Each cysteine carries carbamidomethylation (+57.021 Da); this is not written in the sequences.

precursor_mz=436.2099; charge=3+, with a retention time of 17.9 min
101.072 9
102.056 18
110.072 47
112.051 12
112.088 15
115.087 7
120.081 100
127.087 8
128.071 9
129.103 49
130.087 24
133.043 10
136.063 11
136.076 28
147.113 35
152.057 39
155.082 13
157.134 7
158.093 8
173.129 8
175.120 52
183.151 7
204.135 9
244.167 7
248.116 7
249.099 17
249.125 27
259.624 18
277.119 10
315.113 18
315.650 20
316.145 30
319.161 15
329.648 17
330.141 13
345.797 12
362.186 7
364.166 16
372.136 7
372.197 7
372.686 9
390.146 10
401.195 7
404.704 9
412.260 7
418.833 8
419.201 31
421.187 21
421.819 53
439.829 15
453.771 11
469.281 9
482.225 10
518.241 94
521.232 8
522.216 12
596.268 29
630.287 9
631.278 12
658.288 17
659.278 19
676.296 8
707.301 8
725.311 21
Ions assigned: 518.241: y5, 129.103: y1-H2O, 110.072: imm H, 147.113: y1, 130.087: y1-NH3, 421.187: y4, 659.278: b5-NH3, 259.624: y5²⁺, 315.113: int. PGC, 329.648: b5-H2O²⁺, 658.288: b5-H2O, 249.099: b2-NH3, 364.166: y3, 330.141: b5-NH3²⁺, 522.216: b4-NH3, 133.043: imm C(cam), 204.135: y2, 101.072: a1, 676.296: b5, 521.232: b4-H2O, 248.116: b2-H2O, 362.186: b3-NH3, 372.136: int. PGCG
Call: QHICHIPGCGK - 99%
Mods: only the fixed ones
Chemical formula: C54H87N19O15S2
Calculated monoisotopic mass: 1305.6070 Da
Intensity explained: 40%
Cleavages seen: 6 of 10
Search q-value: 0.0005
Organism: Homo sapiens
Precursor neutral mass: 1305.608 Da
Order not fixed by the main ion series: Q1-H5
Further peaks fit a co-eluting peptide: FENYGDK, 2+, precursor 436.69. Ions: 277.119: b2, 319.161: y3, 482.225: y4, 596.268: y5, 725.311: y6

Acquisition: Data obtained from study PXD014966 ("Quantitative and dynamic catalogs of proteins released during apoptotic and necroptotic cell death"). Material from Homo sapiens was analysed. Sample conditions: time: 3 h; method: label-free. The protein sample was treated with trypsin for digestion. MS2 fragmentation method: HCD.